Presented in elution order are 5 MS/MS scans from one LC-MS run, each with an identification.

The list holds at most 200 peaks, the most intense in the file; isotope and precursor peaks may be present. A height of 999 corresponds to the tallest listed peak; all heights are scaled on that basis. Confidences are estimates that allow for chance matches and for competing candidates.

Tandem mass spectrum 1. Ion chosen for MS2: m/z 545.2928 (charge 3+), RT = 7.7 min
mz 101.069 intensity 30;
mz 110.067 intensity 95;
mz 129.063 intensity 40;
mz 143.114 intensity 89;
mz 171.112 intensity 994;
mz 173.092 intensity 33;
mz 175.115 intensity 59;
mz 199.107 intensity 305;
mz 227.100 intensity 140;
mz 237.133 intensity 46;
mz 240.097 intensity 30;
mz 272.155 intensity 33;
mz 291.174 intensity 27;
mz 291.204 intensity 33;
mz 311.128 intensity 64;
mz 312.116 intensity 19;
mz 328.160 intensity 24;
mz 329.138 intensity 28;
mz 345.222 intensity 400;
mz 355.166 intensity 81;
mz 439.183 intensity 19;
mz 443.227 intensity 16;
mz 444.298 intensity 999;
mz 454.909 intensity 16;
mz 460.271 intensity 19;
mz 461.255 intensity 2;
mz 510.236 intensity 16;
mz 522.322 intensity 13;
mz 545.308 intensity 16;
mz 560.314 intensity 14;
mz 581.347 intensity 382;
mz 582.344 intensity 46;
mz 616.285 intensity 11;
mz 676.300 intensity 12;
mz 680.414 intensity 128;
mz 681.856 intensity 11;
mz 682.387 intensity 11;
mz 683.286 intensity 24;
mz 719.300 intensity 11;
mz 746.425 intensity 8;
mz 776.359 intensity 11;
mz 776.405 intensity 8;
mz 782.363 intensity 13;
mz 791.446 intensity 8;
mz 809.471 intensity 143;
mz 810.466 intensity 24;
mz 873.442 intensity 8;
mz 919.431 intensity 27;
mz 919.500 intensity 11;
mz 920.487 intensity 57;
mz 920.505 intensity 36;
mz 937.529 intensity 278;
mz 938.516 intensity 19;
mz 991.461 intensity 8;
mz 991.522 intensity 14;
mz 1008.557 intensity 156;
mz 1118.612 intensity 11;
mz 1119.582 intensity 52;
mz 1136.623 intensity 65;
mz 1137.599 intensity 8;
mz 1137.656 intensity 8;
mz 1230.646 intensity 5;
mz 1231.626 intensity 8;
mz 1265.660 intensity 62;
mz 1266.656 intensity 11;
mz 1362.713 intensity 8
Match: VATPEQAQEVHVAVR
Confidence: confident
Formula: C70H116N22O23
Peak identities:
175.12 y_1 +R
345.22 y_3 +AV
444.30 y_4 +V
581.35 y_5 +H
291.17 y_5++
680.41 y_6 +V
809.47 y_7 +E
937.53 y_8 +Q
1008.56 y_9 +A
1136.62 y_10 +Q
1265.66 y_11 +E
1362.71 y_12 +P
681.86 y_12++
454.91 y_12+++
171.11 b_2 +VA
272.16 b_3 +T
791.45 y_7-H2O
919.50 y_8-H2O
920.49 y_8-NH3
460.27 y_8-H2O++
991.52 y_9-NH3
1118.61 y_10-H2O
1119.58 y_10-NH3
560.31 y_10-NH3++
143.11 a_2
173.09 int AT
199.11 int TP
227.10 int PE
237.13 int VH
311.13 int EQA-H2O
328.16 int QAQ
329.14 int EQA
683.29 int PEQAQE
101.07 immonium Q
582.34 y_5 isotope
810.47 y_7 isotope
938.52 y_8 isotope
1266.66 y_11 isotope

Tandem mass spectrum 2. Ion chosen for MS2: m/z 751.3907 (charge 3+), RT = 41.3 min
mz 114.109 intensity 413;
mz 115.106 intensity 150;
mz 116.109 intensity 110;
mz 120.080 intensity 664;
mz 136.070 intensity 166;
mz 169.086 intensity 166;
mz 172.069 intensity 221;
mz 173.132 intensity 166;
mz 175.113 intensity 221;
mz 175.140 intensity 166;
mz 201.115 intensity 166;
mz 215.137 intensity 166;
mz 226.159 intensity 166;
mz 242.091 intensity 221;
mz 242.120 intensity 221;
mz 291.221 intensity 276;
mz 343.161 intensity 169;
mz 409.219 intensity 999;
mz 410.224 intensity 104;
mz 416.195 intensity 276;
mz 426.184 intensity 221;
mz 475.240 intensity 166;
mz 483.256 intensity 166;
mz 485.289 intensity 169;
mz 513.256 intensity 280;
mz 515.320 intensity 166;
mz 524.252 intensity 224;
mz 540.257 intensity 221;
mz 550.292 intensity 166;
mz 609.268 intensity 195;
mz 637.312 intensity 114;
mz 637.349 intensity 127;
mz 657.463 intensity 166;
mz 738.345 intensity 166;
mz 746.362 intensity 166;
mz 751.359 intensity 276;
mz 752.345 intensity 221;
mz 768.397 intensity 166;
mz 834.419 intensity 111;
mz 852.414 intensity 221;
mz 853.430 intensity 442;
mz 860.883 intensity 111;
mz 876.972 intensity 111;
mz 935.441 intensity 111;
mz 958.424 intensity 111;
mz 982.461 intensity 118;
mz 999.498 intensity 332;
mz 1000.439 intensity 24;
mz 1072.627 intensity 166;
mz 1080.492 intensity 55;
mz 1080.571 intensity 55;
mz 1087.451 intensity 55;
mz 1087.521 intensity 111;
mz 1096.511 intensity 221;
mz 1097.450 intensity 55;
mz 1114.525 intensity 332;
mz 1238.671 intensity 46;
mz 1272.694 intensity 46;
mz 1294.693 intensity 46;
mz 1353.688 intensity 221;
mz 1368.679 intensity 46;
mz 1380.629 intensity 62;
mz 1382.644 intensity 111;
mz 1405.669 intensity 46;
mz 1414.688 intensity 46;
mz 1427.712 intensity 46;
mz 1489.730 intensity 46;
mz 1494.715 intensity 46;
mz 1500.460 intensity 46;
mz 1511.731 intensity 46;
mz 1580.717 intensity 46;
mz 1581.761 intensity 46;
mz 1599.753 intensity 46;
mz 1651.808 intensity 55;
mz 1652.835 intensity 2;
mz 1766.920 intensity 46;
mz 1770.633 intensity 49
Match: LTGTIPASLGNLDFNTIDFSR
Confidence: confident
Formula: C100H158N26O33
Peak identities:
175.11 y_1 +R
409.22 y_3 +FS
524.25 y_4 +D
637.35 y_5 +I
852.41 y_7 +NT
999.50 y_8 +F
1114.53 y_9 +D
1511.73 y_13
1766.92 y_16 +PAS
215.14 b_2 +LT
834.42 y_7-H2O
982.46 y_8-NH3
1096.51 y_9-H2O
1097.45 y_9-NH3
1380.63 y_12-H2O
1494.72 y_13-NH3
1580.72 y_14-H2O
1581.76 y_14-NH3
1651.81 y_15-H2O
1652.84 y_15-NH3
343.16 int NLD
120.08 immonium F
410.22 y_3 isotope

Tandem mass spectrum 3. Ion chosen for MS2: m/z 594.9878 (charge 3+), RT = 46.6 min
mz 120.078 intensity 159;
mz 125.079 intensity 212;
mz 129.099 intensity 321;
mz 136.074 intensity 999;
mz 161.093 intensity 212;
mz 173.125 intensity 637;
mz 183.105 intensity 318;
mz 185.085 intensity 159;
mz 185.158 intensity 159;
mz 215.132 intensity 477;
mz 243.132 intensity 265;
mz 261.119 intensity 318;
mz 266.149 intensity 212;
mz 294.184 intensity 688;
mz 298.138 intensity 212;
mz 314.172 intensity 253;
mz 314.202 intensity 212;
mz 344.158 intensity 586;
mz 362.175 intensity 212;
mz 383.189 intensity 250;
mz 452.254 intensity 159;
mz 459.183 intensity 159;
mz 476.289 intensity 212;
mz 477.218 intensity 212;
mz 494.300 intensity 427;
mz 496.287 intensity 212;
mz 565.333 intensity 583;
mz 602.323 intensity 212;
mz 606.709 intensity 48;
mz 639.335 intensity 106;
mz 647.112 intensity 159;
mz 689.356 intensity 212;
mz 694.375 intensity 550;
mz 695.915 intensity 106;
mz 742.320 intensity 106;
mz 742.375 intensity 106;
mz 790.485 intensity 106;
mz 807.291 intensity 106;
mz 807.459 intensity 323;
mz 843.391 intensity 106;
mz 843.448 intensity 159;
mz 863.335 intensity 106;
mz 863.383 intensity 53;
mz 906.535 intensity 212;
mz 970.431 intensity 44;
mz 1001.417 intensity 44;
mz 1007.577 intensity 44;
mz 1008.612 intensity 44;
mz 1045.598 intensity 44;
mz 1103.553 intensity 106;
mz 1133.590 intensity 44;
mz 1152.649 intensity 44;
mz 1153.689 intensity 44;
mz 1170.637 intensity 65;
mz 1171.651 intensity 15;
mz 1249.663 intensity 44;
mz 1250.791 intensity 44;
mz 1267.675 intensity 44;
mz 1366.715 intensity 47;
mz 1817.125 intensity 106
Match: ISTVDPYTVLEASIFK
Confidence: confident
Formula: C83H131N17O26
Peak identities:
294.18 y_2 +FK
494.30 y_4 +SI
565.33 y_5 +A
694.38 y_6 +E
807.46 y_7 +L
906.54 y_8 +V
1007.58 y_9 +T
1170.64 y_10 +Y
1267.68 y_11 +P
129.10 y_1-H2O
476.29 y_4-H2O
1249.66 y_11-H2O
173.13 a_2
243.13 int LE
261.12 int PY
314.17 int LEA
314.20 int TVL
344.16 int PYT-H2O
362.18 int PYT
120.08 immonium F
136.07 immonium Y
1171.65 y_10 isotope

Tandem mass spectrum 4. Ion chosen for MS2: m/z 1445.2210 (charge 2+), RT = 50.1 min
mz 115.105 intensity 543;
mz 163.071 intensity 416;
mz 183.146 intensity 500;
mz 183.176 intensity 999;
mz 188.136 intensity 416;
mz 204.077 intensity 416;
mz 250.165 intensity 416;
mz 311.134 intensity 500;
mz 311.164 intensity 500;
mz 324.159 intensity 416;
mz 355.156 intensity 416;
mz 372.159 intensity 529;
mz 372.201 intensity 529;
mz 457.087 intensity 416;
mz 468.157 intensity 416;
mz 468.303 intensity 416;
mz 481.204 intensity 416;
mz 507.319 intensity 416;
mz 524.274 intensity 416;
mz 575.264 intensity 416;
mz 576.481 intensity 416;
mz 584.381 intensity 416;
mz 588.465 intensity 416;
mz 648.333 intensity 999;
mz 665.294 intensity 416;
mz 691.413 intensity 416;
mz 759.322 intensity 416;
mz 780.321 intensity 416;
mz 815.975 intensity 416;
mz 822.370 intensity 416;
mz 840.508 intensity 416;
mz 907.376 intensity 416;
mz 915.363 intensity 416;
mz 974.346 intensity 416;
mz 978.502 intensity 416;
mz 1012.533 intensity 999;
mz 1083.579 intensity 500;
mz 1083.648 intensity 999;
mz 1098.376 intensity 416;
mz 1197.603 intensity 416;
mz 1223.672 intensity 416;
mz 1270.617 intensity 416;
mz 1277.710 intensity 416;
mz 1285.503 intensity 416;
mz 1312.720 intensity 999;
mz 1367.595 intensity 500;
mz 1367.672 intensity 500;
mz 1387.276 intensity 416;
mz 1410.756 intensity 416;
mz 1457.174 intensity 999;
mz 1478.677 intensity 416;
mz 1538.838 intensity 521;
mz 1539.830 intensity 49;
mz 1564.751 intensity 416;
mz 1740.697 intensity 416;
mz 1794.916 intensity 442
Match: YIPSNTFSYYDQVLDATAMLGAVPPR
Confidence: probable
Formula: C132H197N31O40S
Peak identities:
468.30 y_4
840.51 y_8
1012.53 y_10 +TA
1083.58 y_11 +A
1410.76 y_14 +VLD
1538.84 y_15 +Q
575.26 b_5
1539.83 y_15 isotope

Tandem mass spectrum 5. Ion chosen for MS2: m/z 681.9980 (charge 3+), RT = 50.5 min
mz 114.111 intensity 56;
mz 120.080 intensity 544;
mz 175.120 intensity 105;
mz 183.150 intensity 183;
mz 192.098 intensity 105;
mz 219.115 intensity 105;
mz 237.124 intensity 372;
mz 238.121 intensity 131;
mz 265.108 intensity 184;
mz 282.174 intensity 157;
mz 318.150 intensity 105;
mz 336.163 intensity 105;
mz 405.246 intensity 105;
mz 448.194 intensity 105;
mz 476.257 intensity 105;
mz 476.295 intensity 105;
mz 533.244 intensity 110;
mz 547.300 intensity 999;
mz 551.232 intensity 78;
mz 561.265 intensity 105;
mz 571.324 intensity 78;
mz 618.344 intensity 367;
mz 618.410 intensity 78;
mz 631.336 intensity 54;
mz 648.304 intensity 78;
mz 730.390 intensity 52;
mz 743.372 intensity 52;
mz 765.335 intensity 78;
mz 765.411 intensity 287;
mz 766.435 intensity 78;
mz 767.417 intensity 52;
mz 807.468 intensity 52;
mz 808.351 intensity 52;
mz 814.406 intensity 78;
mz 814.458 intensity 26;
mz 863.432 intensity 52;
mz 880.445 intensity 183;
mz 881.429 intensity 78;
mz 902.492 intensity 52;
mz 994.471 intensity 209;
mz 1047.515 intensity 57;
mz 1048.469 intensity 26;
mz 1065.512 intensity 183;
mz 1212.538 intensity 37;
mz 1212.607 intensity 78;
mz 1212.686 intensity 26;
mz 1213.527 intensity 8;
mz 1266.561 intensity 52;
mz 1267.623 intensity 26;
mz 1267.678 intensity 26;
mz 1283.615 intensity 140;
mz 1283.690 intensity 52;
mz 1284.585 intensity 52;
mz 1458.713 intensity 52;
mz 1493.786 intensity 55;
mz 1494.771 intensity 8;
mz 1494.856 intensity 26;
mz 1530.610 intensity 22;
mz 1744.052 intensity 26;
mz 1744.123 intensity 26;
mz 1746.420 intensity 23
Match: TYATNPIAFANDFAAAMVR
Confidence: confident
Formula: C92H138N24O27S
Peak identities:
175.12 y_1 +R
476.26 y_4 +AMV
547.30 y_5 +A
618.34 y_6 +A
765.41 y_7 +F
880.45 y_8 +D
994.47 y_9 +N
1065.51 y_10 +A
533.24 y_10++
1212.61 y_11 +F
1283.62 y_12 +A
1493.79 y_14 +PI
336.16 b_3 +TYA
551.23 b_5 +TN
648.30 b_6 +P
863.43 y_8-NH3
1047.52 y_10-H2O
1048.47 y_10-NH3
1266.56 y_12-NH3
881.43 y_17-H2O++
318.15 b_3-H2O
743.37 b_7-H2O
814.41 b_8-H2O
237.12 a_2
219.12 int AF
120.08 immonium F
1494.77 y_14 isotope

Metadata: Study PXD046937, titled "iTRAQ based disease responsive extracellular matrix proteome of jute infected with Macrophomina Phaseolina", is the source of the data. Organism: Corchorus olitorius. Sample conditions: run type: fraction series; material: seedling extracellular matrix; extract: CaCl2-extracted cell wall proteins; itraq mix: uninfected control (114), Macrophomina phaseolina infected 24 h (115), 48 h (116), 96 h (117); fraction: SCX fraction 8. Peptides were generated by digestion with trypsin. Acquisition was done on TripleTOF 6600.